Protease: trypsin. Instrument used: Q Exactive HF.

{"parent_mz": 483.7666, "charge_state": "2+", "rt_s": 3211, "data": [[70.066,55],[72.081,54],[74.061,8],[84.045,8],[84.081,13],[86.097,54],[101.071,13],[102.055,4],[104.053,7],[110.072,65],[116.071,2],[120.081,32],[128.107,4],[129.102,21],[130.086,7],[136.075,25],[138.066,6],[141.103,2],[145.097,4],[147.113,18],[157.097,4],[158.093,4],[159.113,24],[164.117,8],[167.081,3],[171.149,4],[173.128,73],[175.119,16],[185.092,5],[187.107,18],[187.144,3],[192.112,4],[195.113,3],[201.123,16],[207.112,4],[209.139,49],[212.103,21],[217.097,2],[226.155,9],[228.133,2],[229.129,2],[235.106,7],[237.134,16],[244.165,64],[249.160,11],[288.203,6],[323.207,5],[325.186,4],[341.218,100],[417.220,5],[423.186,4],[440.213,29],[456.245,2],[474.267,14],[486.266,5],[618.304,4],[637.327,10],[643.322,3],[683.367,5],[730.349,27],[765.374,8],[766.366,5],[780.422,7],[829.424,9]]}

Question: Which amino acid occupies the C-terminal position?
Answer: Residue: lysine (K).

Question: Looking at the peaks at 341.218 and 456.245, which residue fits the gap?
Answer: The gap comes to 115.027. The residue that fits is aspartate (D), residue mass 115.027.

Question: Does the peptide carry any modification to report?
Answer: No modifications to list.

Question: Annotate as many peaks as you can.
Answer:
147.113  y1 +K
244.165  y2 +P
341.218  y3 +P
456.245  y4 +D
683.367  y6 +NI
780.422  y7 +P
187.107  b2 +VS
129.102  y1-H2O
130.086  y1-NH3
226.155  y2-H2O
323.207  y3-H2O
159.113  a2
325.186  int. PNI
440.213  int. PNID
70.066  imm(P)
72.081  imm(V)
84.081  imm(K-NH3)
86.097  imm(L/I)

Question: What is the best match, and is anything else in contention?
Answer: VSPNIDPPK (very strong)